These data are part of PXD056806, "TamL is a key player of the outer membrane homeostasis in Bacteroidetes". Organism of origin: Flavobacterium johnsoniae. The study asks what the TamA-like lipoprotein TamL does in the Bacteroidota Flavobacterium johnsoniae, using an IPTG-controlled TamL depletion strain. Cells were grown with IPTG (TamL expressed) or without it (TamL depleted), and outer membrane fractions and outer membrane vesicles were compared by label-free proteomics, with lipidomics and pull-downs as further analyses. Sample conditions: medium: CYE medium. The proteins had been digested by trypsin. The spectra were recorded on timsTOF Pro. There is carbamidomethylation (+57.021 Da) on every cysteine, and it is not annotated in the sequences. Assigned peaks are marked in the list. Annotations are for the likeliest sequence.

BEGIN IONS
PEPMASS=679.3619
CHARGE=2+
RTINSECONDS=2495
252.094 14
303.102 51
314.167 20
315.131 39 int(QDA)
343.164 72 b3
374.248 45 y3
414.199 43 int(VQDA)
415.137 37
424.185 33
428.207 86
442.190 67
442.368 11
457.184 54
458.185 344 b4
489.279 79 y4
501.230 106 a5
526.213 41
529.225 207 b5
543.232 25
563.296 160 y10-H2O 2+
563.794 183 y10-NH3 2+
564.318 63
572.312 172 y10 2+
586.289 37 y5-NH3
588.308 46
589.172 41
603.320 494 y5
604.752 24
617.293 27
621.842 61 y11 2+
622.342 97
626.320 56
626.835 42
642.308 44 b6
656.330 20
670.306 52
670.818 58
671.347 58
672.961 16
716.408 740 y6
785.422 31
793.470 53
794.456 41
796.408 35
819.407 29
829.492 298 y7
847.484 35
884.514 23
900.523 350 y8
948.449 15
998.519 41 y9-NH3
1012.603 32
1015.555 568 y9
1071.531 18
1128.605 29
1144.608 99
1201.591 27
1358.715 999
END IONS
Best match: DVQDAILNDAKR
Certainty: almost certain, 99%
Molecular formula: C56H96N18O21 | Calculated mass: 1356.6997 Da | Backbone bonds with an ion: 9 of 11 | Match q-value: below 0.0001 | Species: Flavobacterium johnsoniae | Neutral mass: 1356.709 Da | Order taken from the database: A10-R12